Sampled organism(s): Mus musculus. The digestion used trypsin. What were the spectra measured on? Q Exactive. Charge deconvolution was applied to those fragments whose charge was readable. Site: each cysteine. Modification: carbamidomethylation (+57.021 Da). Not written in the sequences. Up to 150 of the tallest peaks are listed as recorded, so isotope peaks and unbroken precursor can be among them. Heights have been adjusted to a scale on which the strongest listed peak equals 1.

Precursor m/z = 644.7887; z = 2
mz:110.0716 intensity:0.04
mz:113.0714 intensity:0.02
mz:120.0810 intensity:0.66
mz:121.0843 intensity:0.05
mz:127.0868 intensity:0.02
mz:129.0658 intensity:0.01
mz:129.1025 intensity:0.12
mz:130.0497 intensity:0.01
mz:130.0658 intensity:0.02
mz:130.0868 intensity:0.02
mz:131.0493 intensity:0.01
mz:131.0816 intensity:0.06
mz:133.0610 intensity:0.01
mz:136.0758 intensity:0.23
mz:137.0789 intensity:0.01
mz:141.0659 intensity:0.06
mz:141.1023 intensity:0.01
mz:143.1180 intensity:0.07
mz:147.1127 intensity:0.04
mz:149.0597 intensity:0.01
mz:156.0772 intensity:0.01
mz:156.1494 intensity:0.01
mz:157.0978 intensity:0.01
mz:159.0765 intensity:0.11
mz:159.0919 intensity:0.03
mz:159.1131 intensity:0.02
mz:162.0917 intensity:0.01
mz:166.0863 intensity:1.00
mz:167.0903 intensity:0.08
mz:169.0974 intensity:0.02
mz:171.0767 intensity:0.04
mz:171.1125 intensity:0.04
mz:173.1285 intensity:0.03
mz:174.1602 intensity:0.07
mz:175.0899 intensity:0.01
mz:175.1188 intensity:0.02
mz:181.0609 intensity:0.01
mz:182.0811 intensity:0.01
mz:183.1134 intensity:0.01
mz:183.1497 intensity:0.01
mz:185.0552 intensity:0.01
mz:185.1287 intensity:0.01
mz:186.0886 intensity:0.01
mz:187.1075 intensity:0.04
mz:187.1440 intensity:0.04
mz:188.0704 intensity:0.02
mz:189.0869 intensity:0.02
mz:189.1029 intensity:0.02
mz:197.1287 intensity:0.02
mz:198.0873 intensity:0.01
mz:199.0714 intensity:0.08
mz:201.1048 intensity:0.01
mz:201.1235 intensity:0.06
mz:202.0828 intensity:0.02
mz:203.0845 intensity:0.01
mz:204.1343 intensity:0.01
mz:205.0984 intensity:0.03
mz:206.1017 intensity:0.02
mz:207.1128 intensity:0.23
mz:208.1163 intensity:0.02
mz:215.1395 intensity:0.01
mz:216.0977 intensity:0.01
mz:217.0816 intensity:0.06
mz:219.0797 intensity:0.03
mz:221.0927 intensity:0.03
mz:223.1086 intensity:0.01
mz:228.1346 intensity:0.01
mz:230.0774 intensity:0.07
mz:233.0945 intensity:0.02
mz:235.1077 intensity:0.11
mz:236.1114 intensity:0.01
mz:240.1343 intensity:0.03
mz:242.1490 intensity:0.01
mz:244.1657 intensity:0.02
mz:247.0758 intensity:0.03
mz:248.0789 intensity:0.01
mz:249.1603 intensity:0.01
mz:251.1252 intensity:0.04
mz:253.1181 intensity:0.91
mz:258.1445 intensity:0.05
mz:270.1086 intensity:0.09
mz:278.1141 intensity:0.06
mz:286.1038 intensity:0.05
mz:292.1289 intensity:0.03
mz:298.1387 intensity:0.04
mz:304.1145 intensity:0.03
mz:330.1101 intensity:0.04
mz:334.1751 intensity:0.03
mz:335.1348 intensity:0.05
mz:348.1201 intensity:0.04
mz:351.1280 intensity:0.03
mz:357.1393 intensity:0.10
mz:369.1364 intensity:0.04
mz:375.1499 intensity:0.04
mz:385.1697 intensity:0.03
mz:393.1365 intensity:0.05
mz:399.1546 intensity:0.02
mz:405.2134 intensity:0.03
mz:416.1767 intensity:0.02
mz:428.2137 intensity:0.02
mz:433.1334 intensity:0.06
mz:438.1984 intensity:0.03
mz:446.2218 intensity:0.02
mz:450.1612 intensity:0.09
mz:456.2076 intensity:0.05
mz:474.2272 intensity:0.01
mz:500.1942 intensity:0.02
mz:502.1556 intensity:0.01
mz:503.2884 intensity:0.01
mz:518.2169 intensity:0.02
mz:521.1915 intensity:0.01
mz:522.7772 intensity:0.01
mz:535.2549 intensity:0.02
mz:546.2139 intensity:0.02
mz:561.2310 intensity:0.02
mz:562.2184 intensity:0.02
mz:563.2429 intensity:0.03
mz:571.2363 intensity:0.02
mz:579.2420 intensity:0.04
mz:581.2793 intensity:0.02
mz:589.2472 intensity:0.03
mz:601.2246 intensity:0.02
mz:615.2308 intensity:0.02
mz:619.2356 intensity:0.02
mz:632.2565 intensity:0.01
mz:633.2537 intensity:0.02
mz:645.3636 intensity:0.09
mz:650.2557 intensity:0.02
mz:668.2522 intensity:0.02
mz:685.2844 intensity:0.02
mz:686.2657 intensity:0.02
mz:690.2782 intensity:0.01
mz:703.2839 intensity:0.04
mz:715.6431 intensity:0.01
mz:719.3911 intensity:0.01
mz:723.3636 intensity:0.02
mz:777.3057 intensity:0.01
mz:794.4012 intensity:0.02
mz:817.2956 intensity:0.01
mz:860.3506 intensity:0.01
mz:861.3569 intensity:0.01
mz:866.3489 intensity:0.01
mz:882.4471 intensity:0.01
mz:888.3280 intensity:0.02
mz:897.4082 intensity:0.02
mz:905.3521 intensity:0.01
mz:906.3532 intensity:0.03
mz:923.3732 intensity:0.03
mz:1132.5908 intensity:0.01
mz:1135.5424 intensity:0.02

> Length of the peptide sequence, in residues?
12 residues in total.

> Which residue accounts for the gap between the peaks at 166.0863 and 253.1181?
The residue mass of serine (S) is 87.0320, which matches the gap of 87.0318.

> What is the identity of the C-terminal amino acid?
The residue is phenylalanine (F).

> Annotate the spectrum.
y1 +F 166.0863 | y2 +S 253.1181 | b2 +AS 159.0765 | b4 +ES 375.1499 | b6 +VD 589.2472 | b7 +N 703.2839 | b8 +Y 866.3489 | b9 +G 923.3732 | y2-H2O 235.1077 | y4-H2O 405.2134 | b2-H2O 141.0659 | b3-H2O 270.1086 | b4-H2O 357.1393 | b5-H2O 456.2076 | b6-H2O 571.2363 | b7-H2O 685.2844 | b7-NH3 686.2657 | b9-NH3 906.3532 | a2 131.0816 | int GI-CO 143.1180 | int SV-CO 159.1131 | int SV-H2O 169.0974 | int GI 171.1125 | int IS-CO 173.1285 | int IS-H2O 183.1134 | int SV 187.1075 | int SE-CO 189.0869 | int SE-H2O 199.0714 | int IS 201.1235 | int DN-CO 202.0828 | int SE 217.0816 | int YG 221.0927 | int DN 230.0774 | int GIS-H2O 240.1343 | int GIS 258.1445 | int NY 278.1141 | int SES-H2O 286.1038 | int SES 304.1145 | int YGI 334.1751 | int NYG 335.1348 | int SVDN 416.1767 | int DNYG 450.1612 | imm F 120.0810 | imm Y 136.0758 | imm F isotope 121.0843 | imm Y isotope 137.0789 | y1 isotope 167.0903 | y2-H2O isotope 236.1114

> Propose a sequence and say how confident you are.
ASESVDNYGISF, 99%

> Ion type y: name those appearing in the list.
y1 and y2.

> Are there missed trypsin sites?
None were missed.